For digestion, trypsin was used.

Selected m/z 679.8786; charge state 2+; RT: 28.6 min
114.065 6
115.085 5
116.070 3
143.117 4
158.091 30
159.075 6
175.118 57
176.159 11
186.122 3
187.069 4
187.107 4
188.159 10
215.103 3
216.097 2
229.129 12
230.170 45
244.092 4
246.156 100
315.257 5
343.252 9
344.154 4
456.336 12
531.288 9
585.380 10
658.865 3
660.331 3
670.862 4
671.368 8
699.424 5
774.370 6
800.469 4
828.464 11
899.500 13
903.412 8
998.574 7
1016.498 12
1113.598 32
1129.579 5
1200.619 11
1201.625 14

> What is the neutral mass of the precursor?
Subtract 1.00728 from the m/z and multiply the result by 2: 1357.743 Da.

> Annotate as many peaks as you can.
y1-NH3	158.091
DA-CO internal	159.075
y1	175.118
DA internal	187.069
VD-CO internal	187.107
VD internal	215.103
EN-CO internal	216.097
y2-NH3	229.129
intact tag	230.170
EN internal	244.092
y2	246.156
a1	315.257
b1	343.252
y3-NH3	344.154
b2	456.336
y5	531.288
b3	585.380
y6	660.331
p-NH3^2+	671.368
b4	699.424
y7	774.370
a5	800.469
b5	828.464
b6	899.500
y8	903.412
b7	998.574
y9	1016.498
b8	1113.598

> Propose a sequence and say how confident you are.
(+229.16)-LLENEAVDAR (confident)

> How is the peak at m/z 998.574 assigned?
For m/z 998.574, the assignment is b7: the first 7 residues (LLENEAV), charge 1+.

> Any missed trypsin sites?
There are none.

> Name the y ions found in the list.
y1, y2, y5, y6, y7, y8 and y9.